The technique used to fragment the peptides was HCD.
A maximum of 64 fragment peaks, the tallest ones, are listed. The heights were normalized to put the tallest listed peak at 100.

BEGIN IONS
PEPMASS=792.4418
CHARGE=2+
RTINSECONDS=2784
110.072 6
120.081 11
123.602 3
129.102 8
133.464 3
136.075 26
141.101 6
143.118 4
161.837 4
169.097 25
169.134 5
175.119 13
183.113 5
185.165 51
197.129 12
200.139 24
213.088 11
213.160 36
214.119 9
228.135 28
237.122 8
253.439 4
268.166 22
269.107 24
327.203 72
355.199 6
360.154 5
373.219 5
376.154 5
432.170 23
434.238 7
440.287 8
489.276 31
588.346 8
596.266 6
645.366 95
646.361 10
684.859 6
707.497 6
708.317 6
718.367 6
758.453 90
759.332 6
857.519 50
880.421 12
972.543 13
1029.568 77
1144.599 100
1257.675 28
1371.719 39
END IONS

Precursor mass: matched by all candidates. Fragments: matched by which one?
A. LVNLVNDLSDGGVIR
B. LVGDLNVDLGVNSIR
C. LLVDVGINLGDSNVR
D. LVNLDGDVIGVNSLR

LVNLDGDVIGVNSLR, listed as D. Matched fragment ions of the b and y series: 7 for A, 8 for B, 1 for C and 14 for D.

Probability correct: 0.99
Annotated peaks:
  175.119 y1
  185.165 a2
  200.139 int. NL-CO
  213.160 b2
  214.119 int. VN
  228.135 int. NL
  327.203 b3
  440.287 b4
  489.276 y4
  588.346 y5
  645.366 y6
  758.453 y7
  857.519 y8
  972.543 y9
  1029.568 y10
  1144.599 y11
  1257.675 y12
  1371.719 y13